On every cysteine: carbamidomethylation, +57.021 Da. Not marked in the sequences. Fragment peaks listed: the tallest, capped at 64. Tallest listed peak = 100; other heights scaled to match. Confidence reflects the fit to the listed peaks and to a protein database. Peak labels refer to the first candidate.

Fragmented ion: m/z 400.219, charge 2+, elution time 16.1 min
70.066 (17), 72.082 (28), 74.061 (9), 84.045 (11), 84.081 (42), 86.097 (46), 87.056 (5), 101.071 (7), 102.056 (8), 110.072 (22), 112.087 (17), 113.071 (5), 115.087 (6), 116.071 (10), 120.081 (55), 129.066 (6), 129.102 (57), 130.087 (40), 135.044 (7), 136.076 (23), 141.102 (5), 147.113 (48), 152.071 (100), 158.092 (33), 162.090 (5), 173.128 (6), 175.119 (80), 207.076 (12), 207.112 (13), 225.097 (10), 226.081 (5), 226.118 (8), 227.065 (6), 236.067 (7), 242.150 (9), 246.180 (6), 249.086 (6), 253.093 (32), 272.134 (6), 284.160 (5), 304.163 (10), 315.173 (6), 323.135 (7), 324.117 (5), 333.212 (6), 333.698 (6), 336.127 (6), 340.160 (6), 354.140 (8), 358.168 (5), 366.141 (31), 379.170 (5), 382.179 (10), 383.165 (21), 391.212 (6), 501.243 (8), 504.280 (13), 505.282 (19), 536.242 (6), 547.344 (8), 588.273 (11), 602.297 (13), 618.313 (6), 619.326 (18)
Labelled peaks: 147.113 y1+ +K, 246.180 y2+ +V, 333.212 y3+ +S, 547.344 y5+ +TI, 253.093 b2+ +DH, 354.140 b3+ +T, 129.102 y1-H2O+, 130.087 y1-NH3+, 333.698 y6-H2O++, 336.127 b3-H2O+, 536.242 b5-H2O+, 225.097 a2+, 391.212 precursor-H2O++, 72.082 imm V, 74.061 imm T, 84.081 imm K-NH3, 86.097 imm L/I, 110.072 imm H
Best hit: DHTISVK
Estimated probability: 98%
Modifications: none
Theoretical neutral mass: 798.4236 Da
Bonds covered: 5 of 6
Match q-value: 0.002
From protein: Calponin-homology (CH) domain-containing protein (fln-2, D0VWL6)
Location: 2412-2418
Species: Caenorhabditis elegans
Observed mass: 798.423 Da
Stretches of unproven order: D1-H2

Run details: Species in the dataset: Caenorhabditis elegans and Homo sapiens. Protease for the digest: trypsin. Instrument: Q Exactive HF, HCD.